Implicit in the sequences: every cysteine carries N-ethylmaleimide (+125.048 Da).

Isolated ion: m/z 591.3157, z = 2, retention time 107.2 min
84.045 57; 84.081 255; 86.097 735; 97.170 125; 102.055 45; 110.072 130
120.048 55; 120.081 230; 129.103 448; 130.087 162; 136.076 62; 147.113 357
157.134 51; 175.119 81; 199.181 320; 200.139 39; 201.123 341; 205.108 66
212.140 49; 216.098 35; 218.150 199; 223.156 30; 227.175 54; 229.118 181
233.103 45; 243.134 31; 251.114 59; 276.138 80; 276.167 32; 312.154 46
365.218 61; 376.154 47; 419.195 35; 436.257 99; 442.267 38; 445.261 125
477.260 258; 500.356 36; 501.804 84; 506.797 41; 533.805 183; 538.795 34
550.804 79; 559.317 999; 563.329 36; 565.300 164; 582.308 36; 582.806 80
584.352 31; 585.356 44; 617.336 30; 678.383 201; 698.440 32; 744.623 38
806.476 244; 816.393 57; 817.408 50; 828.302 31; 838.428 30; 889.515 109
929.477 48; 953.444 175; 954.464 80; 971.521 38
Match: DLM(ox)KIEAFAK - 99%
Modifications: oxidation on M3
Chemical formula: C53H88N12O16S
Theoretical neutral mass: 1180.6162 Da
Precursor error: +0.6 ppm
Backbone bonds with an ion: 9 of 9
Residues the ladder does not order: none
Ions assigned: 84.045 = immonium E-H2O; 84.081 = immonium K-NH3; 86.097 = immonium L/I; 102.055 = immonium E; 120.081 = immonium F; 129.103 = y1-H2O; 130.087 = y1-NH3; 147.113 = y1; 200.139 = y2-H2O; 201.123 = a2; 218.150 = y2; 229.118 = b2; 243.134 = internal IE; 276.138 = internal M(ox)K; 312.154 = b3-CH4SO; 365.218 = y3; 376.154 = b3; 419.195 = internal EAFA; 436.257 = y4; 442.267 = internal KIEA; 445.261 = y8-CH4SO^2; 477.260 = y8^2; 501.804 = y9-CH4SO^2; 533.805 = y9^2; 559.317 = precursor-CH4SO^2; 565.300 = y5; 582.308 = precursor-H2O^2; 582.806 = precursor-NH3^2; 617.336 = b5; 678.383 = y6; 806.476 = y7; 817.408 = b7; 889.515 = y8-CH4SO; 971.521 = b9-CH4SO

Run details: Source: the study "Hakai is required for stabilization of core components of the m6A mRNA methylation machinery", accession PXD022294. The sample originates from Drosophila melanogaster. Recorded for this sample: strain: S2R+; material: cells; genotype: control knockdown (lacZ dsRNA). Protease: trypsin. Peptides were fragmented with HCD and the spectra were recorded on Q Exactive Plus.